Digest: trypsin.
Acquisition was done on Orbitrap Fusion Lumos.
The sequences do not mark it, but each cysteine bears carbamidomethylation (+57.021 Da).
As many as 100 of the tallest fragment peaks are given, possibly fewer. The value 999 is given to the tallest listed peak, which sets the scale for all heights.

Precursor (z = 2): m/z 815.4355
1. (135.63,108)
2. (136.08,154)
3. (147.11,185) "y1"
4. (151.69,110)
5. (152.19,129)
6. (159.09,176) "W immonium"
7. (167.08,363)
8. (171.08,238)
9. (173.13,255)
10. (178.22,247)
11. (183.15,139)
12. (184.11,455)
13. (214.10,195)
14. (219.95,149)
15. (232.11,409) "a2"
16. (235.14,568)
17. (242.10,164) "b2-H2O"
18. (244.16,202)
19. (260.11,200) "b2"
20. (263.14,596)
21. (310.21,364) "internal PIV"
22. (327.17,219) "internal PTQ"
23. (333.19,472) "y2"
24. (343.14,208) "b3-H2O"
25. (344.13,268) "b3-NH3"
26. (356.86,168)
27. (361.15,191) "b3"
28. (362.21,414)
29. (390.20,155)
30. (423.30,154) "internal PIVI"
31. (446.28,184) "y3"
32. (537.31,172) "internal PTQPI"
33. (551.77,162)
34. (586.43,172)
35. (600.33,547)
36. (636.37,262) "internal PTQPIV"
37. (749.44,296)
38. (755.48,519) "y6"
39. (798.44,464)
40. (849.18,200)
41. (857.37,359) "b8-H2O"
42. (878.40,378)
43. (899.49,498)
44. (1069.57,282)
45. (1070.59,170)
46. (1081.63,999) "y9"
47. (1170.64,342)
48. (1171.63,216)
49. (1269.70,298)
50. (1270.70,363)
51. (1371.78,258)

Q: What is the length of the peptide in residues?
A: 14 residues in total.

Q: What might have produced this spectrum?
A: {"QMTSTPTQPIVIWK": "99%"}

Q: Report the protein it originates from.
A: Lipolysis-stimulated lipoprotein receptor (LSR, Q86X29), residues 114 to 127.

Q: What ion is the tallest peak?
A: What appears at m/z 1081.63 is y9, namely the last 9 residues (PTQPIVIWK), charge 1+.

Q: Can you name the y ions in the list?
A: y1, y2, y3, y6 and y9.